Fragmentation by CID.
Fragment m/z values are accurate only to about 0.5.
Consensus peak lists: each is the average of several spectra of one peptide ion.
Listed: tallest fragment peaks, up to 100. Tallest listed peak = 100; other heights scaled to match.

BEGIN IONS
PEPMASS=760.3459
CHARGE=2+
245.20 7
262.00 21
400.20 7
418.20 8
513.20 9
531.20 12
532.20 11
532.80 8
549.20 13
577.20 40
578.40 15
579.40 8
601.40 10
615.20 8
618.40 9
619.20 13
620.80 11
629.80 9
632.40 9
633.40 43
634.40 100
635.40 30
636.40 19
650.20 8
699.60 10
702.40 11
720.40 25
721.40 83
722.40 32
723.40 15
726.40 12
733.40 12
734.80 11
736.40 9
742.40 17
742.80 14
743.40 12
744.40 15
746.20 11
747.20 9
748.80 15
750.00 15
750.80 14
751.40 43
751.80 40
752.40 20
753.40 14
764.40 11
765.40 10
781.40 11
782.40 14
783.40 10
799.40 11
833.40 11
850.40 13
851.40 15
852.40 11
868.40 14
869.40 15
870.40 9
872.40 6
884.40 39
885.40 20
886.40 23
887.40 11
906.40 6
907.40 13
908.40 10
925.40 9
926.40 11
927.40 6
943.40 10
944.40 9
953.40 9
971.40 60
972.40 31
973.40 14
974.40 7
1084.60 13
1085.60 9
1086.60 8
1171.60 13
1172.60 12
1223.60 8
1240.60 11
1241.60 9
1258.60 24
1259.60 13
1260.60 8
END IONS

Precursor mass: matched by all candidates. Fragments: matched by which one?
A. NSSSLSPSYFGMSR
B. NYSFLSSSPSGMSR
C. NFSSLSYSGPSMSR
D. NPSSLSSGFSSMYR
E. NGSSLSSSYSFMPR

Chosen: C (NFSSLSYSGPSMSR). Totals of matched b and y ions: 3 for A, 7 for B, 15 for C, 0 for D and 5 for E.

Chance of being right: 99%
Fragment matches: {"634.40": "y6", "721.40": "y7", "971.40": "y9", "751.40": "parent-H2O(2+)", "577.20": "y5", "884.40": "y8", "722.40": "y7 13C", "972.40": "y9 13C", "635.40": "y6 13C", "1258.60": "y12 or b12", "886.40": "b8", "262.00": "b2 or y2", "885.40": "y8 13C", "869.40": "b8-NH3", "782.40": "b7-NH3", "868.40": "b8-H2O", "1084.60": "y10", "549.20": "b5", "619.20": "b6-NH3", "1171.60": "y11", "1172.60": "y11 13C", "531.20": "b5-H2O", "781.40": "b7-H2O", "799.40": "b7", "887.40": "b8 13C", "926.40": "b9-NH3", "1240.60": "b12-H2O or y12-H2O", "943.40": "b9", "1085.60": "y10 13C", "870.40": "b8-NH3 13C", "618.40": "b6-H2O", "925.40": "b9-H2O", "418.20": "b4-H2O", "927.40": "b9-NH3 13C"}